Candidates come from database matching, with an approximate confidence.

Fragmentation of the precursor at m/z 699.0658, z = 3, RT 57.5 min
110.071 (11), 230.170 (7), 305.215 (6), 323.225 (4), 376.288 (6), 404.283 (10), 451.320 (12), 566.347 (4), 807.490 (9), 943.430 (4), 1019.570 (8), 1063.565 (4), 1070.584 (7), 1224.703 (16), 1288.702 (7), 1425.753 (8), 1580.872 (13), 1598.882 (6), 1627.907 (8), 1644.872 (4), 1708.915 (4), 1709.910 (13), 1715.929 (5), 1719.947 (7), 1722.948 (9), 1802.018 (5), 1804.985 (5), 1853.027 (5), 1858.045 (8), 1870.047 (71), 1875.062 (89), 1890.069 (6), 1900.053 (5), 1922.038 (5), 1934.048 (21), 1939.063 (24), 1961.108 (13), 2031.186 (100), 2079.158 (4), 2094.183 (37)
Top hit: (+304.21)-VAGM(+15.99)LQRPDQLDK(+304.21)
P(correct): 0.90
Calculated mass: 2094.1753 Da
Precursor mass error: +0.2 ppm
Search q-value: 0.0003
Source protein: Exocyst complex component 3 (Exoc3, Q62825)
Residues: 26-38
Organism: Rattus norvegicus
Measured neutral mass: 2094.176 Da
Stretches of unproven order: A2-R7, P8-D9, Q10-L11
Fragment ions:
110.071 11 n/a
230.170 7 n/a
305.215 6 tag ion
323.225 4 n/a
376.288 6 a1
404.283 10 b1
451.320 12 y1
566.347 4 y2
807.490 9 y4
943.430 4 n/a
1019.570 8 y6
1063.565 4 n/a
1070.584 7 n/a
1224.703 16 b9-CH4SO
1288.702 7 b9
1425.753 8 n/a
1580.872 13 b12-CH4SO
1598.882 6 n/a
1627.907 8 y12-CH4SO
1644.872 4 b12
1708.915 4 n/a
1709.910 13 n/a
1715.929 5 n/a
1719.947 7 n/a
1722.948 9 n/a
1802.018 5 n/a
1804.985 5 n/a
1853.027 5 n/a
1858.045 8 n/a
1870.047 71 n/a
1875.062 89 n/a
1890.069 6 n/a
1900.053 5 n/a
1922.038 5 n/a
1934.048 21 n/a
1939.063 24 n/a
1961.108 13 n/a
2031.186 100 n/a
2079.158 4 n/a
2094.183 37 n/a

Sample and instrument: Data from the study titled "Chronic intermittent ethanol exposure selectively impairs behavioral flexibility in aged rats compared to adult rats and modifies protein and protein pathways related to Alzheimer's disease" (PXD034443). Organism: Rattus norvegicus. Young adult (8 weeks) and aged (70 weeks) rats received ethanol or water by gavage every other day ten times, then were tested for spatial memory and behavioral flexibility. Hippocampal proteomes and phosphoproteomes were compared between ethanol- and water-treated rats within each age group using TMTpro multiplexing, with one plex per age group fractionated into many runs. Sample details: material: hippocampus; time: young adult (8 weeks old at start); tmt mix: ethanol gavage and water gavage rats; fraction: 4. Proteolysis: trypsin. The measurements were made on Q Exactive HF.